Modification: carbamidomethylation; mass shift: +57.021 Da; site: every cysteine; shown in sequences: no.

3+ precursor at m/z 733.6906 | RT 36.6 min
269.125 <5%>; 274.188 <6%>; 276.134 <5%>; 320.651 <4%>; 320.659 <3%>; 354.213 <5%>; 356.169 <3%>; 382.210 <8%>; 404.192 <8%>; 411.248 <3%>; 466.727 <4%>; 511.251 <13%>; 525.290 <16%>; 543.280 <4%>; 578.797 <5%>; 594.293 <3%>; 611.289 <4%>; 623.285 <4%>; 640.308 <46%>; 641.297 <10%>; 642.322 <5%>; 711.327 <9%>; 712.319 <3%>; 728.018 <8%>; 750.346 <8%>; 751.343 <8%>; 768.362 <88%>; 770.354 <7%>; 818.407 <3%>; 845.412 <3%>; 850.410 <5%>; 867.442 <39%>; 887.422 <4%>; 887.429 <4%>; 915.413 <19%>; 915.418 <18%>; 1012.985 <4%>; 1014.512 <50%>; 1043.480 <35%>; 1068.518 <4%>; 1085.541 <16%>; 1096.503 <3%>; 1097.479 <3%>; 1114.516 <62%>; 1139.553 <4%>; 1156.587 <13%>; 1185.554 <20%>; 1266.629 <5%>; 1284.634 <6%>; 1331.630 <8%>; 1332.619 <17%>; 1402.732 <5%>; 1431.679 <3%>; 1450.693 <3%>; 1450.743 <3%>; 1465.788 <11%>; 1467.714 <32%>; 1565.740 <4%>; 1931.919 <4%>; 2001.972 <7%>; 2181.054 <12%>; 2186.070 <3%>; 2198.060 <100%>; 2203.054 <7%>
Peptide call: QSALEE(-18.01)AGFQAAFVQDNHVR
Match confidence: speculative
Also possible: QS(-18.01)ALEEAGFQAAFVQDNHVR (speculative); QSALE(-18.01)EAGFQAAFVQDNHVR (speculative)
Organism: Caulobacter vibrioides
What each peak is under the best match:
269.125: b3-H2O
274.188: y2
276.134: int(FQ)
320.659: y5++
382.210: b4-H2O
404.192: int(AGFQ)
411.248: y3
511.251: b5-H2O
525.290: y4
543.280: y9++
578.797: y10++
623.285: y5-NH3
640.308: y5
711.327: b7
728.018: p-NH3+++
750.346: b8-H2O
751.343: y6-NH3
768.362: b8
850.410: y7-NH3
867.442: y7
887.429: a9
915.418: b9
1012.985: b19++
1014.512: y8
1043.480: b10
1068.518: y9-NH3
1085.541: y9
1096.503: b11-H2O
1097.479: b11-NH3
1114.516: b11
1139.553: y10-NH3
1156.587: y10
1185.554: b12
1266.629: y11-H2O
1284.634: y11
1332.619: b13
1431.679: b14

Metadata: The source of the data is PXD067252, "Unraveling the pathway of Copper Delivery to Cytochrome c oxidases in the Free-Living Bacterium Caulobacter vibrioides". The sample derives from Caulobacter vibrioides NA1000. Recorded for this sample: strain: NA1000; material: whole cells. Proteins were cut into peptides with trypsin. Run on timsTOF Pro.